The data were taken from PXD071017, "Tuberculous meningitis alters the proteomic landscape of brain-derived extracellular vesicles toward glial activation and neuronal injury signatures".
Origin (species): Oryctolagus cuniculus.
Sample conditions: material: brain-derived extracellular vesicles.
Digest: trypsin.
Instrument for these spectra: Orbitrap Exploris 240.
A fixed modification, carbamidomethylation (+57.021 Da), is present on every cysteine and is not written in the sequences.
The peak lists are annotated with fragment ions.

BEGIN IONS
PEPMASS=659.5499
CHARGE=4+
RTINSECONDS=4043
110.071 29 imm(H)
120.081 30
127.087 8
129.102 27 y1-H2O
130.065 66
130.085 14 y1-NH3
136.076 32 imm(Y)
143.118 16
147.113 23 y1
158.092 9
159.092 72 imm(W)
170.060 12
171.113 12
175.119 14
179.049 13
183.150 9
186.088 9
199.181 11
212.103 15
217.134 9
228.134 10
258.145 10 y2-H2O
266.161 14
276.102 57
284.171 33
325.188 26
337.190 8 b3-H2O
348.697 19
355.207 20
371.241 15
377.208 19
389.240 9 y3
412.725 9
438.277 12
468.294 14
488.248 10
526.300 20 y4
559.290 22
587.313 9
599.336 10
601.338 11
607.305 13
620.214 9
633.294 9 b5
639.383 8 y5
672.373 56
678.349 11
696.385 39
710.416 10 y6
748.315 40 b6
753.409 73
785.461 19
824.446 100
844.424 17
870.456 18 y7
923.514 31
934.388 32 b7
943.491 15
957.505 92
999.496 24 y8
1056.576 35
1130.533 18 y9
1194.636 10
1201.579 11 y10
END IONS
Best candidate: KPEYDDWESGLNAMECALHLEK
Estimated confidence: secure, 99%
Could also be: n/a
PTMs: only the fixed ones | Calculated mass: 2634.1730 Da | Mass error: -1.0 ppm | Backbone bonds with an ion: 12 of 21 | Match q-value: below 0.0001 | Stretches of unproven order: K1-D5, E8-N12, L20-E21
Likely interfering peptide: IPNIYAIGDVVAGPMLAHK [z=3] - 284.171: y2, 325.188: b3, 355.207: y3, 468.294: y4, 599.336: y5, 601.338: b5, 672.373: b6, 696.385: y6, 753.409: y7, 785.461: b7, 824.446: y8, 923.514: y9, 957.505: b9, 1056.576: b10, 1194.636: y12